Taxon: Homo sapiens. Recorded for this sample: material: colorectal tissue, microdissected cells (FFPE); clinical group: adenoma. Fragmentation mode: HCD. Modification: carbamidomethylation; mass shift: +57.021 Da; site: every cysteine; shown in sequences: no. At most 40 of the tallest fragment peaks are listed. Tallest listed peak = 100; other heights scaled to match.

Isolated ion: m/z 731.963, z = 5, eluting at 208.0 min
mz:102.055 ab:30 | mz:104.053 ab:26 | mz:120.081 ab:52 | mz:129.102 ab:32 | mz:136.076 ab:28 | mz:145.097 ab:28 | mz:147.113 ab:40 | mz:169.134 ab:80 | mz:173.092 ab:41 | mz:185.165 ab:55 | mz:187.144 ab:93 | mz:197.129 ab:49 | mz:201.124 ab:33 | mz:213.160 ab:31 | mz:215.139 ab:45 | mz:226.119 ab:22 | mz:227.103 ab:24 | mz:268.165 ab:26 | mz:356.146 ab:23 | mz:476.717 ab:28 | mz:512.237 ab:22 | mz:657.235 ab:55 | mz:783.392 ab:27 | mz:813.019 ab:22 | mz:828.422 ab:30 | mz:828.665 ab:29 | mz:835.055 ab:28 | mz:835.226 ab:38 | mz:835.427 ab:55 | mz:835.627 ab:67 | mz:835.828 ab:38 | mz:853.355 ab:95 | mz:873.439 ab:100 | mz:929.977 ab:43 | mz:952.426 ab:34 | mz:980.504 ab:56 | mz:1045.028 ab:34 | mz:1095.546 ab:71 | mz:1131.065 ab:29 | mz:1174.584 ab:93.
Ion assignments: y14++ (873.439), b8+ (853.355), internal TI-CO (187.144), y20++ (1174.584), a2+ (169.134), y18++ (1095.546), y16++ (980.504), internal PEEGED (657.235), b2+ (197.129), internal TI (215.139), y15++ (929.977), internal AT (173.092), y1+ (147.113), y17++ (1045.028), b9+ (952.426), y2-NH3+ (201.124), y1-H2O+ (129.102), imm. E (102.055), y19++ (1131.065), internal AT-CO (145.097), y20+++ (783.392), internal PE (227.103), internal PEE (356.146)
Proposed sequence: PVPEEGEDVAATISATETLSEEEQEELRRELAK
Estimated probability: 0.90
Could also be: none found
Modified residues: none
Molecular formula: C153H251N41O62
Theoretical neutral mass: 3654.7748 Da
Matched intensity: 66%
Cleavages seen: 11 of 32
From protein: Tumor protein D52 (TPD52, P55327)
Protein positions: 53-85
Species: Homo sapiens
Stretches of unproven order: P1-V2, P3-D8, A10-I13, S20-A32